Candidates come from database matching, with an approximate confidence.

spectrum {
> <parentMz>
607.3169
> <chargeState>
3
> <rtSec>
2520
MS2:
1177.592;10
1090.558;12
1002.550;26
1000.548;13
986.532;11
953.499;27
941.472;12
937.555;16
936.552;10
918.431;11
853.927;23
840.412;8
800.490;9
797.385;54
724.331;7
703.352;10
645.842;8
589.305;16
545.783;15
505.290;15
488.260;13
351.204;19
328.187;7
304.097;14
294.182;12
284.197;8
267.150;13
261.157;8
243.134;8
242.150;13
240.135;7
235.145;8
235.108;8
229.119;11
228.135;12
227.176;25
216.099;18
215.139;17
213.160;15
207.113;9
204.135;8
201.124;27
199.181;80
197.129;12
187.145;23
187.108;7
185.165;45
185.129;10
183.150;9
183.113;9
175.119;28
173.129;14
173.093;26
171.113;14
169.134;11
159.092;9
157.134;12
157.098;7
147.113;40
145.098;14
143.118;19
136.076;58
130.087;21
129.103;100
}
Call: ILGMDLSHGGHLTHGFK
P(correct): 99%
Competing matches: n/a
Calculated monoisotopic mass: 1818.9199 Da
Intensity explained: 44%
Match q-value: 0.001
Precursor neutral mass: 1818.929 Da
Order taken from the database: G9-L12
What each peak is:
m/z 129.103: y1-H2O
m/z 130.087: y1-NH3
m/z 147.113: y1
m/z 199.181: a2
m/z 227.176: b2
m/z 284.197: b3
m/z 294.182: y2
m/z 304.097: internal GMD
m/z 351.204: y3
m/z 488.260: y4
m/z 545.783: y10++
m/z 589.305: y5
m/z 645.842: y12++
m/z 703.352: y13++
m/z 797.385: y15++
m/z 853.927: y16++
m/z 953.499: y9
m/z 1090.558: y10
m/z 1177.592: y11

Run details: Conditions of this sample: material: groundwater filter biomass (0.2 µm); setting: karstic carbonate rock aquifer groundwater; extract: phenol-chloroform protein extract, in-gel tryptic digest. The protease here was trypsin. Instrument and fragmentation method: Q Exactive HF, HCD.